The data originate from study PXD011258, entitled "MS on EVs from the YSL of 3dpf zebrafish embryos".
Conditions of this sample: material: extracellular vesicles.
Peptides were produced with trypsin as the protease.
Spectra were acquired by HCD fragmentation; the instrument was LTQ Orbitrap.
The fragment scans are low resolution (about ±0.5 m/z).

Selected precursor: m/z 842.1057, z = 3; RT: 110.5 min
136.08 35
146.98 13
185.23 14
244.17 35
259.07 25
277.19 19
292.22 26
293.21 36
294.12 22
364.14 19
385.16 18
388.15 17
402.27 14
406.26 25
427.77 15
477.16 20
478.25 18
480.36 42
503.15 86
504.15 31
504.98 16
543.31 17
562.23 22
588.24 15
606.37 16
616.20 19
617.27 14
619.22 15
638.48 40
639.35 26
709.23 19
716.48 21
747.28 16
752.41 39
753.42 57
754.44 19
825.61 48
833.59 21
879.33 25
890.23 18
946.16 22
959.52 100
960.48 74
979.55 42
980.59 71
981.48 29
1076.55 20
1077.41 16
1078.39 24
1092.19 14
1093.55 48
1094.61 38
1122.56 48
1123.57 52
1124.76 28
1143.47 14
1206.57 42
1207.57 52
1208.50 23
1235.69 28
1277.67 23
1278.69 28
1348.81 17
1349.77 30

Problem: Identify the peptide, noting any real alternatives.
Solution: EM[Oxidation]EDLLGTDGVLLYPSHPLLAPK, secure, 99%

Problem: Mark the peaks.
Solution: 136.08 is Imm-Y, 146.98 is y1, 244.17 is y2, 259.07 is b2-H2O, 277.19 is b2, 388.15 is b3-H2O or y7++, 406.26 is b3, 480.36 is y9++, 503.15 is b4-H2O, 504.15 is b4-H2O 13C, 616.20 is b5-H2O, 638.48 is y6, 747.28 is b6, 753.42 is y14++, 946.16 is y18++, 959.52 is y9, 960.48 is y9 13C, 1122.56 is y10, 1235.69 is y11, 1348.81 is y12

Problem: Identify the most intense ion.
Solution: At m/z 959.52 the ion is y9, which denotes the last 9 residues (PSHPLLAPK), charge 1+.

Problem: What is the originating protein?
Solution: Fatty-acid amide hydrolase 2-B (faah2b, Q05AM4), residues 432 to 454.